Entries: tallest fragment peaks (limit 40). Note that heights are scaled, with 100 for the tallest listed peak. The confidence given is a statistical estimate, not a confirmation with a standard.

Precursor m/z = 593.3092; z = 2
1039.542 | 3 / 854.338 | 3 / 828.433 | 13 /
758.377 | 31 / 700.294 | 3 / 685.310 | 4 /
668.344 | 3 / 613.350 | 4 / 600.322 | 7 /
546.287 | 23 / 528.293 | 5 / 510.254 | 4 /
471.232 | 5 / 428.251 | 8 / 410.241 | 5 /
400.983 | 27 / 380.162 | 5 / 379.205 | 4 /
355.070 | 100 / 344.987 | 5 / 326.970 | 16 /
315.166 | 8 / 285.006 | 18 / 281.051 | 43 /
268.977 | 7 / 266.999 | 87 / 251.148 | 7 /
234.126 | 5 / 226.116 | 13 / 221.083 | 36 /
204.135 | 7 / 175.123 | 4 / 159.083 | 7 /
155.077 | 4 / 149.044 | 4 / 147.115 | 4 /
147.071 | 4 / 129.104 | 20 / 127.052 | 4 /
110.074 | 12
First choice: ADKIPDPTGSGK
Probability: 90%
Precursor mass error: +0.1 ppm | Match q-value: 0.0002 | Species: Oryctolagus cuniculus
Fragment annotation:
1039.542 | 3 = n/a / 854.338 | 3 = n/a / 828.433 | 13 = n/a /
758.377 | 31 = y(8) / 700.294 | 3 = n/a / 685.310 | 4 = n/a /
668.344 | 3 = n/a / 613.350 | 4 = n/a / 600.322 | 7 = n/a /
546.287 | 23 = y(6) / 528.293 | 5 = n/a / 510.254 | 4 = n/a /
471.232 | 5 = n/a / 428.251 | 8 = b(4) / 410.241 | 5 = b(4)-H2O /
400.983 | 27 = n/a / 380.162 | 5 = n/a / 379.205 | 4 = n/a /
355.070 | 100 = n/a / 344.987 | 5 = n/a / 326.970 | 16 = n/a /
315.166 | 8 = b(3) / 285.006 | 18 = n/a / 281.051 | 43 = n/a /
268.977 | 7 = n/a / 266.999 | 87 = n/a / 251.148 | 7 = n/a /
234.126 | 5 = n/a / 226.116 | 13 = n/a / 221.083 | 36 = n/a /
204.135 | 7 = y(2) / 175.123 | 4 = n/a / 159.083 | 7 = n/a /
155.077 | 4 = n/a / 149.044 | 4 = n/a / 147.115 | 4 = y(1) /
147.071 | 4 = n/a / 129.104 | 20 = y(1)-H2O / 127.052 | 4 = n/a /
110.074 | 12 = n/a

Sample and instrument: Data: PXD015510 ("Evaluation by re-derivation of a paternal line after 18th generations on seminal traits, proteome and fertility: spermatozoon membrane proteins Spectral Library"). The specimen is from Oryctolagus cuniculus cuniculus. Experimental condition: strain: paternal line R; material: spermatozoa. The sample was digested using trypsin. The data come from TripleTOF 5600.